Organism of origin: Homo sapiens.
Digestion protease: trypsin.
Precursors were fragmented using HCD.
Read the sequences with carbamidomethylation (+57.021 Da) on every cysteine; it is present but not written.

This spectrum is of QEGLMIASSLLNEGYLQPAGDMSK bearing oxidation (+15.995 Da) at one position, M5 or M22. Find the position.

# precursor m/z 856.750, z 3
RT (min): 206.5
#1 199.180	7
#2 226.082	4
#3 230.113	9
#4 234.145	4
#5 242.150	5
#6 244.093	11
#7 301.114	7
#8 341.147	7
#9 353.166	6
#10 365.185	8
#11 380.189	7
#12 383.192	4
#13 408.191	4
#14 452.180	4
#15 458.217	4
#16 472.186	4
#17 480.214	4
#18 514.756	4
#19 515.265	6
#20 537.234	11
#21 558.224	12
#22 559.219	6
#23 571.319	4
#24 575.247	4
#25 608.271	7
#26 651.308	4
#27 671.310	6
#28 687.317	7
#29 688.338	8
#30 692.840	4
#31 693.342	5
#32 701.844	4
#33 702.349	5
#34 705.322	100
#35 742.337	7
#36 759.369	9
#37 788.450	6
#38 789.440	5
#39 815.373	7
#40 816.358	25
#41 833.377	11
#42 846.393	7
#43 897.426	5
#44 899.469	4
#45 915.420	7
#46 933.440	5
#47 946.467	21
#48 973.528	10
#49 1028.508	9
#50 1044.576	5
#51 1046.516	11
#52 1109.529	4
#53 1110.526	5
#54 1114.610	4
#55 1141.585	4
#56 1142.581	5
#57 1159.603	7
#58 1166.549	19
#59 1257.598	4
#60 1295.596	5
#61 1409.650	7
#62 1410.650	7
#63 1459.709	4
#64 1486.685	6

Site = M5; peptide = QEGLM[+15.9949]IASSLLNEGYLQPAGDMSK. When tested against y7 at 705.322, y9 at 946.467 and y11 at 1166.549, the placement at M5 holds and the placement at M22 does not.

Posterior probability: 99%
Marked peaks: int. NE-H2O 226.082; a2 230.113; y2 234.145; int. LQ 242.150; int. NE 244.093; int. NEG 301.114; int. PAGD 341.147; y7(2+) 353.166; y3 365.185; y8-H2O(2+) 408.191; int. PAGDM 472.186; y4 480.214; y5 537.234; b5-NH3 558.224; int. PAGDMS 559.219; b5 575.247; y6 608.271; b6-NH3 671.310; y7-H2O 687.317; b6 688.338; y7 705.322; b7-NH3 742.337; b7 759.369; y8-H2O 815.373; y8-NH3 816.358; y8 833.377; b8 846.393; b9-H2O 915.420; b9 933.440; y9 946.467; b10-H2O 1028.508; b10 1046.516; y10 1109.529; y10 M+1 1110.526; b11-H2O 1141.585; b11-NH3 1142.581; b11 1159.603; y11 1166.549; y12 1295.596; y13 1409.650; y13 M+1 1410.650; b14 1459.709